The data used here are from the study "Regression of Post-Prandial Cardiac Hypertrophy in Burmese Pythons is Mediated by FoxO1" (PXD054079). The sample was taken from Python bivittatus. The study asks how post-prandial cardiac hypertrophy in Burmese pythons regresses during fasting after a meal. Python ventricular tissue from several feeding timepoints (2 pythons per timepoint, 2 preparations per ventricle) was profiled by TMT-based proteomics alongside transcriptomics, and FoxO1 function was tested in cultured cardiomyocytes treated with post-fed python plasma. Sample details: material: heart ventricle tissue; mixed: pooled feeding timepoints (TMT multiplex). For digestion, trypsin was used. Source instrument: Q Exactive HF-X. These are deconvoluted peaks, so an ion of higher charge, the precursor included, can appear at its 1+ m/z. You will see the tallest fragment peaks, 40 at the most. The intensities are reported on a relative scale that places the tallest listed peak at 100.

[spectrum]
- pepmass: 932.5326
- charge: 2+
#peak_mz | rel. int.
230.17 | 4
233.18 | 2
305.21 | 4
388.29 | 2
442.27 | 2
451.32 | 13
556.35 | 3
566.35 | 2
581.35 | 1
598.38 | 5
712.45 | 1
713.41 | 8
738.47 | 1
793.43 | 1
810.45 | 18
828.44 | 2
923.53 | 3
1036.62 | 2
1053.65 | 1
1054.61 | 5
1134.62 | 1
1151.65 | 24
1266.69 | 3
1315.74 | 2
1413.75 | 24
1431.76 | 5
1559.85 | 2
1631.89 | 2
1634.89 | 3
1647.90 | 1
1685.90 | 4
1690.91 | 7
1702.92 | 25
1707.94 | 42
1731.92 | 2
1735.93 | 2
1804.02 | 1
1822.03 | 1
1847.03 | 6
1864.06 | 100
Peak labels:
y1 451.32
y2 566.35
y3 713.41
y4 828.44
y6 1054.61
y8 1266.69
b1 442.27
b2 598.38
b4 810.45
b5 923.53
b6 1036.62
b7 1151.65
b9 1413.75
b2-NH3 581.35
b4-NH3 793.43
b7-NH3 1134.62
prec 1864.06
cleaved tag 305.21
Top hit: [TMTpro]-HRPDLIDFDK[TMTpro]
Confidence in the match: 0.99
Elemental formula: C72[13C]14H136N18[15N]4O23
Calculated monoisotopic mass: 1863.0500 Da
Error: +0.4 ppm
Matched intensity: 65%
Bonds covered: 8 of 9
Protein match: Spectrin beta chain (LOC103066834, A0A9F2N7W4)
Organism: Python bivittatus
Residues whose order the peaks leave open: P3-D4